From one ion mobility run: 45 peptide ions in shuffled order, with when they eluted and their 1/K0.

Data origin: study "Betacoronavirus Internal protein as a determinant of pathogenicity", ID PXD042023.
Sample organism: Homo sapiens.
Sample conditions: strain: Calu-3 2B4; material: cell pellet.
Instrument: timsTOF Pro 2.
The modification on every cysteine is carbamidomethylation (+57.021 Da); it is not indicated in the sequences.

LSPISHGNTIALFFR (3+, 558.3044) RT 43.2 min; 1/K0 = 0.823
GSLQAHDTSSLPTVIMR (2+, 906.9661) RT 34.2 min; 1/K0 = 1.124
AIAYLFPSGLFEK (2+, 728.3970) RT 50.7 min; 1/K0 = 1.015
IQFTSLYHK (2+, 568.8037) RT 27.9 min; 1/K0 = 0.902
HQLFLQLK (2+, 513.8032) RT 29.4 min; 1/K0 = 0.859
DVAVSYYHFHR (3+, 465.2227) RT 24.6 min; 1/K0 = 0.742
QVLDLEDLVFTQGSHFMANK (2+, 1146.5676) RT 50.9 min; 1/K0 = 1.378
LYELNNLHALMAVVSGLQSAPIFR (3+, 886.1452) RT 57.1 min; 1/K0 = 0.977
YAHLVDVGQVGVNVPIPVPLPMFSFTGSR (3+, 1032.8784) RT 55.9 min; 1/K0 = 1.052
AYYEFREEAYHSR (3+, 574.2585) RT 21.2 min; 1/K0 = 0.833
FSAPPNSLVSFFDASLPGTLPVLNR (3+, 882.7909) RT 57.2 min; 1/K0 = 0.970
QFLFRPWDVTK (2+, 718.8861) RT 41.4 min; 1/K0 = 1.042
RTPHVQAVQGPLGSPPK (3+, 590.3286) RT 19.9 min; 1/K0 = 0.885
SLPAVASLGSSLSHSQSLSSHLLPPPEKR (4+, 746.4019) RT 40.7 min; 1/K0 = 1.004
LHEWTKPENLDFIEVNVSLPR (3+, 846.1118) RT 44.7 min; 1/K0 = 0.994
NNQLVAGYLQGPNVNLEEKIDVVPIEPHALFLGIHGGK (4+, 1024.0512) RT 49.8 min; 1/K0 = 1.182
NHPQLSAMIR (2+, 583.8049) RT 21.6 min; 1/K0 = 0.890
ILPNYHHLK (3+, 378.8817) RT 15.2 min; 1/K0 = 0.688
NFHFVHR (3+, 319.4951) RT 12.2 min; 1/K0 = 0.671
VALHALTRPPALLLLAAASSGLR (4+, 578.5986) RT 50.0 min; 1/K0 = 0.799
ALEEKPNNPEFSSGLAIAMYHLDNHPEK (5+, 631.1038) RT 39.7 min; 1/K0 = 0.898
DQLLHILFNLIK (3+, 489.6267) RT 56.7 min; 1/K0 = 0.766
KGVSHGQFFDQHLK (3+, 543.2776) RT 16.4 min; 1/K0 = 0.834
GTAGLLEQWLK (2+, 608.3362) RT 46.3 min; 1/K0 = 0.897
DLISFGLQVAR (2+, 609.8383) RT 48.1 min; 1/K0 = 0.919
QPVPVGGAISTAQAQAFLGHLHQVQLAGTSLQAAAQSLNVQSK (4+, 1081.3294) RT 50.9 min; 1/K0 = 1.112
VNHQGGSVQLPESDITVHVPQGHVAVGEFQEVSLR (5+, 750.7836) RT 41.3 min; 1/K0 = 0.983
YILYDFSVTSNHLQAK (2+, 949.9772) RT 40.1 min; 1/K0 = 1.197
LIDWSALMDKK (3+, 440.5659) RT 41.1 min; 1/K0 = 0.753
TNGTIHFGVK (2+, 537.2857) RT 18.6 min; 1/K0 = 0.863
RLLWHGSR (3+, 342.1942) RT 11.8 min; 1/K0 = 0.713
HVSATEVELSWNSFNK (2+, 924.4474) RT 37.7 min; 1/K0 = 1.101
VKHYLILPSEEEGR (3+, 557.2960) RT 24.7 min; 1/K0 = 0.815
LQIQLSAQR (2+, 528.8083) RT 27.8 min; 1/K0 = 0.849
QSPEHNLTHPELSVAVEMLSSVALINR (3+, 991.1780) RT 51.7 min; 1/K0 = 1.059
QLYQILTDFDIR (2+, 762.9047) RT 50.5 min; 1/K0 = 1.035
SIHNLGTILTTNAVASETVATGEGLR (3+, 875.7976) RT 43.3 min; 1/K0 = 1.027
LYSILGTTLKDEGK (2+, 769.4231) RT 35.8 min; 1/K0 = 1.088
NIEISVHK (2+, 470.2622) RT 16.9 min; 1/K0 = 0.797
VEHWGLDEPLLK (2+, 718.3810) RT 38.6 min; 1/K0 = 1.011
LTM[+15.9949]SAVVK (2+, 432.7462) RT 30.8 min; 1/K0 = 0.794
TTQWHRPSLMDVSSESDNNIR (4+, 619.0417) RT 30.6 min; 1/K0 = 0.921
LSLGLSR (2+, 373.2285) RT 27.3 min; 1/K0 = 0.762
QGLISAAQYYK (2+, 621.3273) RT 31.6 min; 1/K0 = 0.945
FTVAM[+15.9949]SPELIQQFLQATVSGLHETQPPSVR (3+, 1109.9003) RT 56.2 min; 1/K0 = 1.229